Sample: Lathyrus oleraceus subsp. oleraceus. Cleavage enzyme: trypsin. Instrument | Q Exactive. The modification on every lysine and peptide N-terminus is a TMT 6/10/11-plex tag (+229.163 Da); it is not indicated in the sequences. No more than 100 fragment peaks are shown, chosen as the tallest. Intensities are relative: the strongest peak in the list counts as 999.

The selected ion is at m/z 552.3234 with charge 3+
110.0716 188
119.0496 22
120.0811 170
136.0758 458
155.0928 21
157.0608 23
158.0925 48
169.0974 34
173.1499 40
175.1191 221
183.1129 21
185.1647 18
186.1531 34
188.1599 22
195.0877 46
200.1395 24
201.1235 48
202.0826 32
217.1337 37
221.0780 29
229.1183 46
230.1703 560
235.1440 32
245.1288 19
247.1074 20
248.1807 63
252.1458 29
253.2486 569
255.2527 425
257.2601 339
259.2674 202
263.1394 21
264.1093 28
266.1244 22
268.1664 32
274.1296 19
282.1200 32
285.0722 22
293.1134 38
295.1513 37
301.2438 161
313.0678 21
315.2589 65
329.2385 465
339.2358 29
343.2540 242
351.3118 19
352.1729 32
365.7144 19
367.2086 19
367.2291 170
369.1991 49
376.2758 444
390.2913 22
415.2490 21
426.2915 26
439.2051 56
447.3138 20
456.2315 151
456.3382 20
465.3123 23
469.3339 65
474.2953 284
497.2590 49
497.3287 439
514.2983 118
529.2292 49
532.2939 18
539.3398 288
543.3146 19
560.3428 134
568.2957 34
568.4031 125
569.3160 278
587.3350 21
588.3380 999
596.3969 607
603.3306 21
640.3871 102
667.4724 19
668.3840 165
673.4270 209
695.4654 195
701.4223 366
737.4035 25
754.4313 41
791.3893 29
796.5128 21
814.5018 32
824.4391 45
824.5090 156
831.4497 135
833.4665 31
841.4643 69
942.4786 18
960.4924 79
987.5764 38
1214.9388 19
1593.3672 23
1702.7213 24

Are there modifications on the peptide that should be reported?
Modifications to report: none.

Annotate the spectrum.
y1: 175.12
y3: 369.20
y4: 456.23
y5: 569.32
y6: 668.38
y7: 831.45
y8: 960.49
b1: 329.24
b2: 426.29
b3: 497.33
b4: 596.40
b5: 695.47
b6: 824.51
b7: 987.58
y1-NH3: 158.09
y2-NH3: 295.15
y3-NH3: 352.17
y4-NH3: 439.21
y8-H2O: 942.48
a1: 301.24
a3: 469.33
a4: 568.40
a5: 667.47
a6: 796.51
int SGH-H2O: 264.11
int PAV: 268.17
int SGH: 282.12
imm(H): 110.07
imm(Y): 136.08
intact tag: 230.17

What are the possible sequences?
VPAVVEYVLSGHR
Match probability: 99%

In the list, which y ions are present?
y1, y3, y4, y5, y6, y7 and y8.

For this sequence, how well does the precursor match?
That is an error of +4.7 ppm, since the calculated m/z is 552.3208.